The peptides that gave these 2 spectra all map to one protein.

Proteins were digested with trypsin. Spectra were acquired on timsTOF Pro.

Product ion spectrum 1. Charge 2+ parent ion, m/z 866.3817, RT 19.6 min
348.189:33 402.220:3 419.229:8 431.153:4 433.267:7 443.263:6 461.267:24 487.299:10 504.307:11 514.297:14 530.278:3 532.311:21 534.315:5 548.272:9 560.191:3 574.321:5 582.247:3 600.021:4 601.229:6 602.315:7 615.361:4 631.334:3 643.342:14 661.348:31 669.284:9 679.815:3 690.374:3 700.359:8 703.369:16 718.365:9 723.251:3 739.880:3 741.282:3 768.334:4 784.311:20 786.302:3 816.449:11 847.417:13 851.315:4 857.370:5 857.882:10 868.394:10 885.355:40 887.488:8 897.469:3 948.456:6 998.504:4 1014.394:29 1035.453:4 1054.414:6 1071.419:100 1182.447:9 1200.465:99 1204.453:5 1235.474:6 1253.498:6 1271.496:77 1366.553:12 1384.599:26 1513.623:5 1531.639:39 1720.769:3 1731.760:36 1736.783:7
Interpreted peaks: 348.19 (b(3)+), 443.26 (b(4)-H2O+), 461.27 (b(4)+), 514.30 (b(5)-H2O+), 532.31 (b(5)+), 582.25 (y(4)+), 643.34 (b(6)-H2O+), 661.35 (b(6)+), 669.28 (y(5)+), 690.37 (a(7)+), 700.36 (b(7)-H2O+), 718.37 (b(7)+), 784.31 (y(6)+), 847.42 (b(8)+), 857.37 (p-H2O++), 857.88 (p-NH3++), 885.36 (y(7)+), 948.46 (b(9)+), 1014.39 (y(8)+), 1054.41 (y(9)-NH3+), 1071.42 (y(9)+), 1182.45 (y(10)-H2O+), 1200.47 (y(10)+), 1253.50 (y(11)-H2O+), 1271.50 (y(11)+), 1366.55 (y(12)-H2O+), 1384.60 (y(12)+), 1513.62 (y(13)-H2O+), 1531.64 (y(13)+), 1731.76 (p+)
What it could be:
#1 SLFLAEGETDSDEYR (99%)

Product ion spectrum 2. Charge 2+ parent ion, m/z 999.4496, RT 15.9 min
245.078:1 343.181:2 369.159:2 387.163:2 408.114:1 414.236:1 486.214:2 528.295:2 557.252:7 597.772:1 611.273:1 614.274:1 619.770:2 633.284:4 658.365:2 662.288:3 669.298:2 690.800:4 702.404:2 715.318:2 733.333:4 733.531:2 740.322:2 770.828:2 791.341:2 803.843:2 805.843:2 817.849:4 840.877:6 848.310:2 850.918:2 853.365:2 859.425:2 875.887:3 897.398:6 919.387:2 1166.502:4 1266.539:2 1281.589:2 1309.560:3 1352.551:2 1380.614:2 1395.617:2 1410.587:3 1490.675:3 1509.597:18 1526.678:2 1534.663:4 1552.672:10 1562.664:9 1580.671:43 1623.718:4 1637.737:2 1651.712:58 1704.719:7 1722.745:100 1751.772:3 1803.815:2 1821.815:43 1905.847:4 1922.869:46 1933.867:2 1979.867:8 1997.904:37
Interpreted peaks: 486.21 (b(5)+), 614.27 (b(6)+), 633.28 (b(12)++), 690.80 (b(13)++), 715.32 (b(7)+), 733.33 (y(8)+), 817.85 (b(16)-NH3++), 853.37 (b(17)-NH3++), 1166.50 (b(11)+), 1266.54 (y(13)-NH3+), 1552.67 (a(15)+), 1562.66 (b(15)-H2O+), 1580.67 (b(15)+), 1623.72 (a(16)+), 1651.71 (b(16)+), 1704.72 (b(17)-H2O+), 1722.75 (b(17)+), 1803.82 (b(18)-H2O+), 1821.82 (b(18)+), 1905.85 (b(19)-NH3+), 1922.87 (b(19)+), 1997.90 (p+)
What it could be:
#1 ADDIAQTHADQVDEAAAVTG (99%)

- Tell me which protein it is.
  Methyl-accepting chemotaxis protein McpR, putative (CC_2810, Q9A4M0).

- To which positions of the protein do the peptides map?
  SLFLAEGETDSDEYR (34-48), ADDIAQTHADQVDEAAAVTG (383-402).

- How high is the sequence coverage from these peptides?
  Covered: 35 of 459 residues = 8%.